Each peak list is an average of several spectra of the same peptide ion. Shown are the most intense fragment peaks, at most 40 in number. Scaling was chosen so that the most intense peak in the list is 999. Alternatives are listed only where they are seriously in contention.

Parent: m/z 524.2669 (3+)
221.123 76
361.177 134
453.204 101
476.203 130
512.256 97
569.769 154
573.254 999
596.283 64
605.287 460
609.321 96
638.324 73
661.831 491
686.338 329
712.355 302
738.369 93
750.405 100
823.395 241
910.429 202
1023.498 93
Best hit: FTLADLSHLPN[Deamidated]ADR
Confidence in the match: 99%
Molecular formula: C69H107N19O23; Calculated monoisotopic mass: 1569.7787 Da; Matched intensity: 91%; Backbone bonds with an ion: 11 of 13; Order not shown by the fragments: A12-R14
Peak annotations: 221.123 [a2], 361.177 [y3], 453.204 [int. DLSH], 476.203 [y4], 512.256 [y9++], 569.769 [y10++], 573.254 [y5], 596.283 [y11-H2O++], 605.287 [y11++], 661.831 [y12++], 686.338 [y6], 712.355 [y13++], 823.395 [y7], 910.429 [y8], 1023.498 [y9]

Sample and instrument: The sample under study is from Zea mays. The fragments were produced by CID.